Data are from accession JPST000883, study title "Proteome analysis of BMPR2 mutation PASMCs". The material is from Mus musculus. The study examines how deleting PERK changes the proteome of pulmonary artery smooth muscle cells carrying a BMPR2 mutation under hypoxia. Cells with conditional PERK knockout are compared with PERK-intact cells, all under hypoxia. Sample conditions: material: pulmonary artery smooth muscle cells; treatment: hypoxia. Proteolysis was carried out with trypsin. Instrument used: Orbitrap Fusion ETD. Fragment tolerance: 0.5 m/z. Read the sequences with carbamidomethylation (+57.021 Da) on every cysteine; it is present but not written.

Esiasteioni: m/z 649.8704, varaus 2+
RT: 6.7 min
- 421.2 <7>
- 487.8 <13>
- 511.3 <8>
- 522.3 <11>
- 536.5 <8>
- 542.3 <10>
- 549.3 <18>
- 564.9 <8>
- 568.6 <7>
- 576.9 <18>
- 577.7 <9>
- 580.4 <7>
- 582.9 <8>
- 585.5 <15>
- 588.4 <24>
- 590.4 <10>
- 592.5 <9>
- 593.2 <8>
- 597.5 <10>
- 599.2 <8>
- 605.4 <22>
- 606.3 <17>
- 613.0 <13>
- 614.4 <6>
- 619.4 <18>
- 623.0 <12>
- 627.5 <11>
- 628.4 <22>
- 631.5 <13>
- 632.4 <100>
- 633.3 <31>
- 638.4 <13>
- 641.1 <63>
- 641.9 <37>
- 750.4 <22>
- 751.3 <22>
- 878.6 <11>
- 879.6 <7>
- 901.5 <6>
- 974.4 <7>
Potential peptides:
1) LLGHKPSQHGPK (prob. 90%)
Formula: C58H95N19O15
Calculated mass: 1297.7255 Da
Mass error: +0.6 ppm
Bonds covered: 2 of 11
Taxon: Mus musculus
Measured neutral mass: 1297.726 Da
Interpreted peaks:
| m/z | ion |
|---|---|
| 641.1 | parent-H2O^2 |
| 628.4 | b6-H2O |
| 750.4 | y7 |
| 549.3 | b5 |
| 878.6 | y8 |
| 879.6 | y8 isotope |